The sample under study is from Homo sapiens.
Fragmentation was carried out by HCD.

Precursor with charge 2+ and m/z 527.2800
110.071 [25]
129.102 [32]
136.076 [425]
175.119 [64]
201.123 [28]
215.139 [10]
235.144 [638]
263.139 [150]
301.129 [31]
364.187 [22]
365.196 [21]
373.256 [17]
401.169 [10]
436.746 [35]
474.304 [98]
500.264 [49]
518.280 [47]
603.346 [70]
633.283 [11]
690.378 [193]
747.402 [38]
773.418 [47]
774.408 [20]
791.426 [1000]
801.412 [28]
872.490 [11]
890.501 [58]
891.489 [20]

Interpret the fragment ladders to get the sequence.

Charge 2+ and m/z 527.2800 put the neutral mass of the precursor at 1052.545 Da.

y ladder as read from the C-terminus, with water plus a proton (19.018) as the base:
y1 175.119: +156.101 = R
y3 373.256: +198.137 = a gap consistent with V + V
y4 474.304: +101.048 = T
y5 603.346: +129.042 = E
y6 690.378: +87.032 = S
y7 791.426: +101.048 = T
y8 890.501: +99.075 = V
Beyond the last y ion, up to the whole peptide (MH+): 163.05 = Y

Here is the b series, read from the N-terminus and starting from a proton (1.007):
b2 263.139: +262.132 = a mass that would fit V + Y
b3 364.187: +101.048 = T

From these steps alone: YVTSET[198.137 Da]R.

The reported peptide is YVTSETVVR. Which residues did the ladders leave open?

198.137: VV, 198.137 by calculation
The whole peptide comes to 1052.550 Da, against 1052.545 measured.

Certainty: 0.90
Fragment assignments: Imm-Y (136.076) | y_1+ (175.119) | VT internal (201.123) | a_2+ (235.144) | b_2+ (263.139) | b_3+ (364.187) | y_3+ (373.256) | y_8-H2O++ (436.746) | y_4+ (474.304) | precursor-H2O++ (518.280) | y_5+ (603.346) | y_6+ (690.378) | y_7-H2O+ (773.418) | y_7+ (791.426) | y_8-H2O+ (872.490) | y_8+ (890.501)